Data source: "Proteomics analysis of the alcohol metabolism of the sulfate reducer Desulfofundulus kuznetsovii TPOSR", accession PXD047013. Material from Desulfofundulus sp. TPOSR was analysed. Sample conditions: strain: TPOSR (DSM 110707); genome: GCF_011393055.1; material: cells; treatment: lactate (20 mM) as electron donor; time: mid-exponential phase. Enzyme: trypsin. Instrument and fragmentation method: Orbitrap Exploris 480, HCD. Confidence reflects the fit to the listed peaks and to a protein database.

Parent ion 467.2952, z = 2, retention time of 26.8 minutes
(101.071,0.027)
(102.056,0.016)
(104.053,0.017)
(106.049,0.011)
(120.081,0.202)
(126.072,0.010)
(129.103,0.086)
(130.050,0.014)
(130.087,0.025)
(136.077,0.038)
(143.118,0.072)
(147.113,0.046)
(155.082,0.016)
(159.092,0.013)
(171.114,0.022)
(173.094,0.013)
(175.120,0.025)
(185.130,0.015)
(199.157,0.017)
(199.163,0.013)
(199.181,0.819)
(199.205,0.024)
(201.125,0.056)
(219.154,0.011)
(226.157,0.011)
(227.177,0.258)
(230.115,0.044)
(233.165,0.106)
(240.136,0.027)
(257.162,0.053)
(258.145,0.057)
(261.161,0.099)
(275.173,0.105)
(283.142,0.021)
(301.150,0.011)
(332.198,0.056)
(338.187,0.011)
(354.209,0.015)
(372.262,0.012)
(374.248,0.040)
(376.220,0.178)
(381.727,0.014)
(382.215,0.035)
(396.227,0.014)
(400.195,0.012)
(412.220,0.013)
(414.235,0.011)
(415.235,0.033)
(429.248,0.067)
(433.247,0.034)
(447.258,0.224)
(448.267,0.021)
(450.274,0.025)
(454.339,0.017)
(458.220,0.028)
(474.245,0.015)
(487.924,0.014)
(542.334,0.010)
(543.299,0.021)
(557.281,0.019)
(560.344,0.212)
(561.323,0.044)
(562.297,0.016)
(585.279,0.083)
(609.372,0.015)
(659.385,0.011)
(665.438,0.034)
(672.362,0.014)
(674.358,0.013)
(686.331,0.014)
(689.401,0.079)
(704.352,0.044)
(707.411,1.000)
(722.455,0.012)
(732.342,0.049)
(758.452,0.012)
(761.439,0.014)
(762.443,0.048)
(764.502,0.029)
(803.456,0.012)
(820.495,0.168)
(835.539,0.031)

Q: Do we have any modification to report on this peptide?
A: Negative.

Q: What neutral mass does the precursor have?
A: The calculation (m/z − 1.00728) × 2 returns 932.576 Da.

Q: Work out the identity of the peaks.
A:
147.11 y1 +K
275.17 y2 +Q
376.22 y3 +T
447.26 y4 +A
560.34 y5 +L
707.41 y6 +F
354.21 y6^2+
820.50 y7 +I
227.18 b2 +II
374.25 b3 +F
129.10 y1-H2O
130.09 y1-NH3
257.16 y2-H2O
258.15 y2-NH3
429.25 y4-H2O
542.33 y5-H2O
689.40 y6-H2O
199.18 a2
155.08 int(AT-H2O)
173.09 int(AT)
185.13 int(LA)
230.12 int(TQ)
233.17 int(IF-CO)
261.16 int(IF)
283.14 int(ATQ-H2O)
301.15 int(ATQ)
332.20 int(FLA)
414.24 int(LATQ)
433.25 int(FLAT)
101.07 imm(Q)
120.08 imm(F)

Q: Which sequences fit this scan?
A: IIFLATQK (prob. 99%)

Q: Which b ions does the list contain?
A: b2 and b3.

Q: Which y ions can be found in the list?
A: y1, y2, y3, y4, y5, y6 and y7.

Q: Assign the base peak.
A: The peak at m/z 707.411 comes from y6, that is, the last 6 residues (FLATQK), charge 1+.

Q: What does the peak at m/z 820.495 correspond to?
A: The peak at m/z 820.495 is y7: the last 7 residues (IFLATQK), charge 1+.